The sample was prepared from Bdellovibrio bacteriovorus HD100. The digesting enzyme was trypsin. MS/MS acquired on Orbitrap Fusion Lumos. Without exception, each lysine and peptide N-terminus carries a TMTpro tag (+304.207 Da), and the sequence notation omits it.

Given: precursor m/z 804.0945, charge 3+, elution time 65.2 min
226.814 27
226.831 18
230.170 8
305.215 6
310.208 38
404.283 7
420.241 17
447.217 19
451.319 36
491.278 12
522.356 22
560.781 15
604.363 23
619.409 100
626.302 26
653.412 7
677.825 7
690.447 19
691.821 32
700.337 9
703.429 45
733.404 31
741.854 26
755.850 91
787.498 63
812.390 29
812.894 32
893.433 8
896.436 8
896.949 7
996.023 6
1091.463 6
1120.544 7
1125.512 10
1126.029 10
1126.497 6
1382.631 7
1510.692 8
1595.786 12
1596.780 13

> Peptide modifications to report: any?
No modification to report.

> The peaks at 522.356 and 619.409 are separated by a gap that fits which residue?
The gap equals 97.053 and corresponds to proline (P), which has a residue mass of 97.053.

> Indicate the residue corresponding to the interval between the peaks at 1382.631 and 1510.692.
The residue mass of glutamine (Q) is 128.059, which matches the gap of 128.061.

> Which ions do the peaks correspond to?
- 451.319: y1 +K
- 522.356: y2 +A
- 619.409: y3 +P
- 310.208: y3 2+
- 690.447: y4 +A
- 787.498: y5 +P
- 996.023: y15 2+
- 420.241: b1 +D
- 893.433: b5
- 447.217: b5 2+
- 1120.544: b7 +VQ
- 560.781: b7 2+
- 626.302: b8 2+ +M
- 1382.631: b9 +M
- 691.821: b9 2+
- 1510.692: b10 +Q
- 755.850: b10 2+
- 812.390: b11 2+ +L
- 896.436: b13 2+ +PA
- 305.215: whole tag
- 812.894: b11 2+ isotope

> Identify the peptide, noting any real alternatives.
DSRDDVQMMQLPAPAK
How sure: almost certain